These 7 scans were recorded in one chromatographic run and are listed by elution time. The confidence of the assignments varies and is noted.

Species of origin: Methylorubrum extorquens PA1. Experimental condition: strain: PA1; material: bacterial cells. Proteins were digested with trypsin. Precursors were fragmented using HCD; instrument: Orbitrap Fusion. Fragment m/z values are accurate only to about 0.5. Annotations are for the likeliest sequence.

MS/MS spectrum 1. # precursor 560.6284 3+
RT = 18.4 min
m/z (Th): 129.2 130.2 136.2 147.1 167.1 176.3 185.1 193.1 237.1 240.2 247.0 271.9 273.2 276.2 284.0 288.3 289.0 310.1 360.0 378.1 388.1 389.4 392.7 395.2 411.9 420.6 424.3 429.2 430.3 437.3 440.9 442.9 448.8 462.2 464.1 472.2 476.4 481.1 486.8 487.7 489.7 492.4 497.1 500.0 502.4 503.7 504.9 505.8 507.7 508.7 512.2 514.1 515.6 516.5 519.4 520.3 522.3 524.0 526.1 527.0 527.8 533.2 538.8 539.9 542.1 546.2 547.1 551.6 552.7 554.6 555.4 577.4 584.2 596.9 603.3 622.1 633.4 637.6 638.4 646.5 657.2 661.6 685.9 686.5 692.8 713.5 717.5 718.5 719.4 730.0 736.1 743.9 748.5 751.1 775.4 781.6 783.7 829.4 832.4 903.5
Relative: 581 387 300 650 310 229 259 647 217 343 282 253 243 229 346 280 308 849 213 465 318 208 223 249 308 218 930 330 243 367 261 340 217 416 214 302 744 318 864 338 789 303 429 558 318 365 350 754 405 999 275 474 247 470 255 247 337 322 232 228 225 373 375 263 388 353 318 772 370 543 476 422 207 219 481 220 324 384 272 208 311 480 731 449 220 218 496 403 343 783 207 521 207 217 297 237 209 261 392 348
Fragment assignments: no assignments
Sequences that fit: no reliable match

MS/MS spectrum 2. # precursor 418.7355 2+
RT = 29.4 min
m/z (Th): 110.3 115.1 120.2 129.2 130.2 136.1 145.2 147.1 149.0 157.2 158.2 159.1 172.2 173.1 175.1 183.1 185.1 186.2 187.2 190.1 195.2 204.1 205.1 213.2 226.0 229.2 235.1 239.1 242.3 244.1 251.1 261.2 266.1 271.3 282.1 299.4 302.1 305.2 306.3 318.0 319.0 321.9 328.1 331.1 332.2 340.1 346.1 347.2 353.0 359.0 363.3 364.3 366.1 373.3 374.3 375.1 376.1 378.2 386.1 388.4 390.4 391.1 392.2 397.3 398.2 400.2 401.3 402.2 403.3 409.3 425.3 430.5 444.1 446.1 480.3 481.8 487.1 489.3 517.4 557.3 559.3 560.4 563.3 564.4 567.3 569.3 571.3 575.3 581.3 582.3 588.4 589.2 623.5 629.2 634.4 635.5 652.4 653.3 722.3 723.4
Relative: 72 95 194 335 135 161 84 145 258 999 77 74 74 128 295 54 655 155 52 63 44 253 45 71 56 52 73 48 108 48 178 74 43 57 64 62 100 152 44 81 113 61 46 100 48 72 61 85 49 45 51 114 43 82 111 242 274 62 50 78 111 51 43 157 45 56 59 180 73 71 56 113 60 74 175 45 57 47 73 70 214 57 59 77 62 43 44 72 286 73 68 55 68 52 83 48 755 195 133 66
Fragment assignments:
157.2 a2
652.4 y6
185.1 b2
175.1 y1
581.3 y5
653.3 y6 isotope
480.3 y4
305.2 y2-NH3
634.4 y6-H2O or a7
582.3 y5 isotope
409.3 y3
563.3 y5-H2O
Sequences that fit:
1. AIATASFR, probability 0.98
Formula: C37H61N11O11
Precursor mass error: +1.5 ppm
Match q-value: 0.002

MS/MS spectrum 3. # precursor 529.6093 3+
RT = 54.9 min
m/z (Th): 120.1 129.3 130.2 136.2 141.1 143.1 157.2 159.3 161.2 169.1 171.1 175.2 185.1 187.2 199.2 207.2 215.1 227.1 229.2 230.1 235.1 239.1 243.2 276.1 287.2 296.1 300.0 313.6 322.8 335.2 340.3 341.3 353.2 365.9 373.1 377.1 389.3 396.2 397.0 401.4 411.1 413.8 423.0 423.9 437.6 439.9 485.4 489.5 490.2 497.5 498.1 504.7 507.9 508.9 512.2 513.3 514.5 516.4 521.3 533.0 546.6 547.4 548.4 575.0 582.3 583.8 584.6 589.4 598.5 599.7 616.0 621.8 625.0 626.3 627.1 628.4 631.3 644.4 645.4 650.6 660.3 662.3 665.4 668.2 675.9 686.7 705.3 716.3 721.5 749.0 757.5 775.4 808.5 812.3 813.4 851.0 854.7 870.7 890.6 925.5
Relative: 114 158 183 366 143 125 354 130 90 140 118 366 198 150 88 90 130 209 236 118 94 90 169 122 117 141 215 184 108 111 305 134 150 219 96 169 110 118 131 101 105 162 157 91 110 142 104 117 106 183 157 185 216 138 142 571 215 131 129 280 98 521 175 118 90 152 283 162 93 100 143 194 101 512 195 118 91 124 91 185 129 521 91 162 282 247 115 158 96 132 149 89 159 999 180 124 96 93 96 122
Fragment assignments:
812.3 b8
513.3 b5
547.4 y5
662.3 y6
626.3 b6
175.2 y1
157.2 y1-H2O
340.3 b7-H2O²⁺
813.4 b8 isotope
548.4 y5 isotope
925.5 b9
396.2 b4-H2O
490.2 y4
775.4 y7
Sequences that fit:
1. ARADVLADLDGTVDR, probability 0.99
Formula: C65H111N21O25
Precursor mass error: +0.0 ppm
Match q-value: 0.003

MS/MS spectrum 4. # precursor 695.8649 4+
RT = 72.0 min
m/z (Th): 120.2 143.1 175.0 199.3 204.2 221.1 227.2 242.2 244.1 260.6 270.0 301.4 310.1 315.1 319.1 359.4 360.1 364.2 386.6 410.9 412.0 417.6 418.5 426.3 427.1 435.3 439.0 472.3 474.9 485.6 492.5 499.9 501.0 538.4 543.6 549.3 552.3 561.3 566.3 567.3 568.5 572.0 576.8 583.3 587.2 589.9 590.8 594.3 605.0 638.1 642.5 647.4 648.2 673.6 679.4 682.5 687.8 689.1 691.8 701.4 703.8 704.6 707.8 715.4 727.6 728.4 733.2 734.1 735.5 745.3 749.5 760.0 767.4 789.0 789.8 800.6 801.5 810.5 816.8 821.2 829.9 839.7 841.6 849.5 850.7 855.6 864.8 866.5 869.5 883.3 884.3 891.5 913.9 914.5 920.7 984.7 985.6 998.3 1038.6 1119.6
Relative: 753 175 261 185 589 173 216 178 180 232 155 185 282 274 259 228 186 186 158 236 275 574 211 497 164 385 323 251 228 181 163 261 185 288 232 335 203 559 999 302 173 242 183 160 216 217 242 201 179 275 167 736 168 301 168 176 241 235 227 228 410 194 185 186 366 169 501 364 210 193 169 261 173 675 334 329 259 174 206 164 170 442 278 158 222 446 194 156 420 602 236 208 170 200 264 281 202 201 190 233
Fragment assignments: no assignments
Sequences that fit: no confident match

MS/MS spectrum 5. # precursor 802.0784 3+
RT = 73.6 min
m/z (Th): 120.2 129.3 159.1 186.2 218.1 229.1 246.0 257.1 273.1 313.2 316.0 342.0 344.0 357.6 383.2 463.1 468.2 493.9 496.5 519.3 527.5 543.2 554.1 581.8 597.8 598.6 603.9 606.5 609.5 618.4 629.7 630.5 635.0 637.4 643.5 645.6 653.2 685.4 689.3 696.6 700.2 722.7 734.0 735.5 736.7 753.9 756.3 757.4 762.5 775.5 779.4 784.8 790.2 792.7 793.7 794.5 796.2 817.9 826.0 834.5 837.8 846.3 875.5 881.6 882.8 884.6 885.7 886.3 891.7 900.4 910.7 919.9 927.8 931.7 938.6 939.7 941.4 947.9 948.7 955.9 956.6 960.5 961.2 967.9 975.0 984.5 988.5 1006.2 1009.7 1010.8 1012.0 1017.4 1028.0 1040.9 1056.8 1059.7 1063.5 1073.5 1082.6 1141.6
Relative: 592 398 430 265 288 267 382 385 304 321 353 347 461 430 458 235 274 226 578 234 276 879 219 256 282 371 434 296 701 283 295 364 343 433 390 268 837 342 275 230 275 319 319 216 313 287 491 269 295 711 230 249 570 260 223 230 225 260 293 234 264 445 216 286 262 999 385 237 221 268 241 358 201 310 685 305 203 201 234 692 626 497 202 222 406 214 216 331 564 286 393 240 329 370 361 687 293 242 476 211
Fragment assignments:
653.2 b12²⁺
960.5 y17²⁺
756.3 y6 or y13²⁺
603.9 b11²⁺
643.5 y11²⁺ or y5
881.6 b16²⁺
700.2 y12²⁺
468.2 b4-NH3
229.1 b2
493.9 y8²⁺
796.2 parent-H2O³⁺
875.5 b8-H2O
988.5 b9-H2O
Sequences that fit:
1. DIQQSGTYLLSVIDDILHMSR, probability 0.45

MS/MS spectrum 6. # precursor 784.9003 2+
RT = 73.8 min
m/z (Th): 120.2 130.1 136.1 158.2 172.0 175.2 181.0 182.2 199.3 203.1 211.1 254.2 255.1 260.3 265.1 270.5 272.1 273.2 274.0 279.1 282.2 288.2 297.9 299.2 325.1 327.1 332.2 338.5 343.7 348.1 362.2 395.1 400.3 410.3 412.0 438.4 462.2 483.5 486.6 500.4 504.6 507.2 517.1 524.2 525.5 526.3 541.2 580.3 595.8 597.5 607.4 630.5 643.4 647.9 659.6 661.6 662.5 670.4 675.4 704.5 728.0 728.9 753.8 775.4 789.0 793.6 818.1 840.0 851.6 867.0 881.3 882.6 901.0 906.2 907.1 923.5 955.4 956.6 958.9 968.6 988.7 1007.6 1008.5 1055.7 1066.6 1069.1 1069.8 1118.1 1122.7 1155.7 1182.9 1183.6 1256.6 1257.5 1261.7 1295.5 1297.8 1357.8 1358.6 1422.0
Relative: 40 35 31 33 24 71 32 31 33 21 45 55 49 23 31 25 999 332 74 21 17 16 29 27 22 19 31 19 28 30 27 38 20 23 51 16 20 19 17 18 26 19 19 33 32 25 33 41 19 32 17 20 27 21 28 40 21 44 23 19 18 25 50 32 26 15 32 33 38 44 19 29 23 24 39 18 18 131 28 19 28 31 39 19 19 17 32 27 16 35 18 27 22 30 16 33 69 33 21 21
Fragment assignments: no assignments
Sequences that fit: no confident match

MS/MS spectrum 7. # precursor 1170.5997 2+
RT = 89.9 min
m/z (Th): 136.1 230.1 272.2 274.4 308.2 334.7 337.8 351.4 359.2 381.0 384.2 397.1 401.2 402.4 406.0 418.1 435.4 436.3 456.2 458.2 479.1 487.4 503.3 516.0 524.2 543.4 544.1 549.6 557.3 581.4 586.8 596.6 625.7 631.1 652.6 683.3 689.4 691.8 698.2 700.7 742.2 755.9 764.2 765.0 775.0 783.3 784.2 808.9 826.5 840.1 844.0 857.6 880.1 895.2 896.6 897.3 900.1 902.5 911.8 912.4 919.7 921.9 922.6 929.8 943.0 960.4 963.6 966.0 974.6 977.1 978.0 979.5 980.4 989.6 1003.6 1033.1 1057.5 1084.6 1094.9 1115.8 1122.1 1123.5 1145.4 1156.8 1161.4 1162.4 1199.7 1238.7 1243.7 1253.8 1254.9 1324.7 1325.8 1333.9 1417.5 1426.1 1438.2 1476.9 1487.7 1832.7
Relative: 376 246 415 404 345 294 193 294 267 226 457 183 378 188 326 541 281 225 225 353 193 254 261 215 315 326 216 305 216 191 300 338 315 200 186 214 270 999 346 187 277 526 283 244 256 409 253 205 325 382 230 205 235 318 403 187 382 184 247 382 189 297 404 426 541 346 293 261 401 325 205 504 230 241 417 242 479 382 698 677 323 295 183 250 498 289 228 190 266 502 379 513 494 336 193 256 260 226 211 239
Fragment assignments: no assignments
Sequences that fit: unassigned